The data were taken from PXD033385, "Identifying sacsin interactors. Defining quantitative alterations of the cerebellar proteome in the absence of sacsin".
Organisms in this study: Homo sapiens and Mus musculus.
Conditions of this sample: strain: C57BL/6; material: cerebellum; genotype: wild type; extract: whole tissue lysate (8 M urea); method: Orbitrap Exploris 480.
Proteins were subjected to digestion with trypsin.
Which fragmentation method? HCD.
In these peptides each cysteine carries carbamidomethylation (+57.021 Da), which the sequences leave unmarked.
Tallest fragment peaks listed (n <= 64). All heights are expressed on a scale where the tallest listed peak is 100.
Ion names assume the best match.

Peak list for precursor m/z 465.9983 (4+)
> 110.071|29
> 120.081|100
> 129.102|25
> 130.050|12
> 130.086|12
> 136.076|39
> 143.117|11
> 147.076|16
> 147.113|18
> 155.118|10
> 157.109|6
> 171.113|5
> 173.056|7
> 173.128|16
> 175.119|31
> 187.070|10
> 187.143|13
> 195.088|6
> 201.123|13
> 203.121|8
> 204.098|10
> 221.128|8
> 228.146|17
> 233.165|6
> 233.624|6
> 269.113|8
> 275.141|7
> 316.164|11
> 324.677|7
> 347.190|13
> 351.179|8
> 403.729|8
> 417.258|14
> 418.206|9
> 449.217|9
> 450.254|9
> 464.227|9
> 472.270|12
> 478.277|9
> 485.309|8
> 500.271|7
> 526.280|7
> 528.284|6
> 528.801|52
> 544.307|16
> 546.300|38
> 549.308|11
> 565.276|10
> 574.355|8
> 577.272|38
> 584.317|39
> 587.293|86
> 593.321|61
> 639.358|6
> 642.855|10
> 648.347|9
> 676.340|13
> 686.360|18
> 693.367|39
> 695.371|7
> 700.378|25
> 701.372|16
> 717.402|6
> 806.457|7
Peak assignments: 175.12 [y1], 686.36 [y5], 478.28 [y7++], 528.80 [y8++], 593.32 [y9++], 642.86 [y10++], 449.22 [b3], 577.27 [b4], 676.34 [b5], 157.11 [y1-H2O], 584.32 [y9-H2O++], 648.35 [a5], 136.08 [imm Y]
Best match: YREQVETLRPWIDR, high
Calculated mass: 1859.9642 Da
Precursor error: -0.1 ppm
Share of listed intensity explained: 30%
Bonds covered: 7 of 13
Neutral mass: 1859.964 Da
Likely also present: RAPFDLFENRK (3+), giving 147.11 [y1], 228.15 [b2], 417.26 [y3], 472.27 [b4], 546.30 [y4], 587.29 [b5], 693.37 [y5], 700.38 [b6]